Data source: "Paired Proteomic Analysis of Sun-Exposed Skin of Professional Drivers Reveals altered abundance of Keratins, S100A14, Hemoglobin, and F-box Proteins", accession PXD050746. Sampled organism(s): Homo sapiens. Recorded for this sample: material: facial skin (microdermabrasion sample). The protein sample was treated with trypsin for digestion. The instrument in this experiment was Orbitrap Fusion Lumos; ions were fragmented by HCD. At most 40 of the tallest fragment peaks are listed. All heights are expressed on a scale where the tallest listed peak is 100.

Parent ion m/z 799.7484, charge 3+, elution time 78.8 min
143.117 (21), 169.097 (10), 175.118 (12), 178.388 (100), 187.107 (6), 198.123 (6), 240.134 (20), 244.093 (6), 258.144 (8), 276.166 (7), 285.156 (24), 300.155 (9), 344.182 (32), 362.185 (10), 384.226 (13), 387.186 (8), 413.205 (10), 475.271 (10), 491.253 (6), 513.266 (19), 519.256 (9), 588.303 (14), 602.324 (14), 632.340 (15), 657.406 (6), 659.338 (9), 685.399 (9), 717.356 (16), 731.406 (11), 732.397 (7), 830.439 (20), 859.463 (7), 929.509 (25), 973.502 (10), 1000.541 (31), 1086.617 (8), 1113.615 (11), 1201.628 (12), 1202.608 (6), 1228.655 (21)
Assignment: (+57.02)-LNVEVDTAPTVDLNQVLNETR
Conf.: leaning
Interpreted peaks:
m/z 143.117: a1
m/z 175.118: y1
m/z 276.166: y2
m/z 285.156: b2
m/z 384.226: b3
m/z 387.186: int VDTA
m/z 413.205: int PTVD
m/z 513.266: b4
m/z 519.256: y4
m/z 632.340: y5
m/z 731.406: y6
m/z 859.463: y7
m/z 973.502: y8
m/z 1201.628: y10